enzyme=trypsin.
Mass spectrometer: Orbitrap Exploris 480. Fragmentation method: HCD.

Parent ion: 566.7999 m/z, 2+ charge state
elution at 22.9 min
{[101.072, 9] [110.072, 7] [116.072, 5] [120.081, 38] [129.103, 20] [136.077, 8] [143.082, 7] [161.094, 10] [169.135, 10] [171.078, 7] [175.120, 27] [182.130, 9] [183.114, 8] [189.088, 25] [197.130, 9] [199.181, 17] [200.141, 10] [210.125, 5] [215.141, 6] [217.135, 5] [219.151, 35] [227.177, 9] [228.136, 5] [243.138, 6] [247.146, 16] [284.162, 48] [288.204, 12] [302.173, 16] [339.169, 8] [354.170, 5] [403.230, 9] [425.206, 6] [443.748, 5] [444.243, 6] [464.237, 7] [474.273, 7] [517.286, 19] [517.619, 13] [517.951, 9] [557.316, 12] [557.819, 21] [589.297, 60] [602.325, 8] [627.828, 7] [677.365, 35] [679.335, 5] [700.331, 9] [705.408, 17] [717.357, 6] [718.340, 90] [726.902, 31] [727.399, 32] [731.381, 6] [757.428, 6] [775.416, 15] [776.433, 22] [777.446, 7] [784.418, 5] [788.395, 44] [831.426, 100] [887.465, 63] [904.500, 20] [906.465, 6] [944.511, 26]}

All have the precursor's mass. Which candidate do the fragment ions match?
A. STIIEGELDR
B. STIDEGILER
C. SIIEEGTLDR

Answer: A
Matched b and y ions: 8 for A, 5 for B and 2 for C.

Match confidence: almost certain, 99%
Ion assignments: 175.120 y1, 403.230 y3, 589.297 y5, 718.340 y6, 831.426 y7, 944.511 y8, 189.088 b2, 302.173 b3, 700.331 y6-H2O, 171.078 b2-H2O, 284.162 b3-H2O, 161.094 a2